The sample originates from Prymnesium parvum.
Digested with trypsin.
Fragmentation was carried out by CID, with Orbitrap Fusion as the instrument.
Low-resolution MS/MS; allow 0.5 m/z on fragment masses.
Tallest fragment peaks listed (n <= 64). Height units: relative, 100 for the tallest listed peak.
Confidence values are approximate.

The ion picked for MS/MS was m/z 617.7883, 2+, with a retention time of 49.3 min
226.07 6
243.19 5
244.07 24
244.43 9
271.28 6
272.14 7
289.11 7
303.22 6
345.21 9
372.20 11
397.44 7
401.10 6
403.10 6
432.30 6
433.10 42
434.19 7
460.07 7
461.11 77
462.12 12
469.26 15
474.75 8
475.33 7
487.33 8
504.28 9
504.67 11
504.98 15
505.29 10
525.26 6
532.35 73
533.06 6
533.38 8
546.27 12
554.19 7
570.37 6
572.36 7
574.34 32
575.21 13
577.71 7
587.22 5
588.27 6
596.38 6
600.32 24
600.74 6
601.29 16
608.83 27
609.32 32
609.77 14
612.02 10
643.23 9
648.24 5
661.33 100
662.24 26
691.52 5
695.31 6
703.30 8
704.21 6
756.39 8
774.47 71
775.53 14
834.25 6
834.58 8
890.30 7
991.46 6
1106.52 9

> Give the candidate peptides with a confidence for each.
- (-17.03)-QDAYLEC(+57.02)KPK, 0.99

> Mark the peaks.
661.33: y5+, 461.11: b4+, 532.35: y4+, 774.47: y6+, 433.10: a4+, 574.34: b5+, 608.83: precursor-H2O++, 662.24: y5+ isotope, 244.07: y2+, 504.98: y8++, 469.26: y7++, 775.53: y6+ isotope, 575.21: b5+ isotope, 546.27: a5+, 462.12: b4+ isotope, 372.20: y3+, 1106.52: y9-NH3+, 703.30: b6+, 756.39: y6-H2O+